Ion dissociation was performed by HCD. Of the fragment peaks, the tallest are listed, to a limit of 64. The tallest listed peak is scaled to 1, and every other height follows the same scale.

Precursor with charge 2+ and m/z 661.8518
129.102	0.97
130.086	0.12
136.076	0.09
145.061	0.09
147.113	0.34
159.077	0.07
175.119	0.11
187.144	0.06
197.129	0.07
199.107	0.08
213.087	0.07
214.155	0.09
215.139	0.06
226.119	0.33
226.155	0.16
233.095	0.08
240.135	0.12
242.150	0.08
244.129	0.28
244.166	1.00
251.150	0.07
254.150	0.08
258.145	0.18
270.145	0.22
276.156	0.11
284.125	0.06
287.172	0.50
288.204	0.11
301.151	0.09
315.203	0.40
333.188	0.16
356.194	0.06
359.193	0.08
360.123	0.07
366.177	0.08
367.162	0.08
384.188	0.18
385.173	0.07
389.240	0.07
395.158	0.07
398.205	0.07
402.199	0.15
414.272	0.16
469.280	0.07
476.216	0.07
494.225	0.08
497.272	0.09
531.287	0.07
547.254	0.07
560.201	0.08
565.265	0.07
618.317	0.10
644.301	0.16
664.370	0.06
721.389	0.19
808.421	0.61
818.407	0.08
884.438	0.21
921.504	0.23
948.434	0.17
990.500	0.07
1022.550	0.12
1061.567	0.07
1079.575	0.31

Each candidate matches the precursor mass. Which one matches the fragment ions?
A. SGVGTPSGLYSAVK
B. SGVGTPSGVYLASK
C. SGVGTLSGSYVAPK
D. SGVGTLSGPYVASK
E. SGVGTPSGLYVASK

Pick C, SGVGTLSGSYVAPK. Per candidate, the matched b and y ions number 8 for A, 8 for B, 14 for C, 11 for D and 8 for E.

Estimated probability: 99%
Ions assigned:
y1-H2O: 129.102
y1-NH3: 130.086
imm Y: 136.076
b2: 145.061
y1: 147.113
int GT: 159.077
int TL-CO: 187.144
int TL-H2O: 197.129
int TL: 215.139
b3-H2O: 226.119
y2-H2O: 226.155
int VGT-H2O: 240.135
b3: 244.129
y2: 244.166
int VGT: 258.145
b4: 301.151
y3: 315.203
int GTLS: 359.193
b5-H2O: 384.188
int SGSY: 395.158
b5: 402.199
y4: 414.272
b6-H2O: 497.272
y11-H2O 2+: 531.287
y6: 664.370
y7: 721.389
y8: 808.421
y9: 921.504
y10: 1022.550
y11-H2O: 1061.567
y11: 1079.575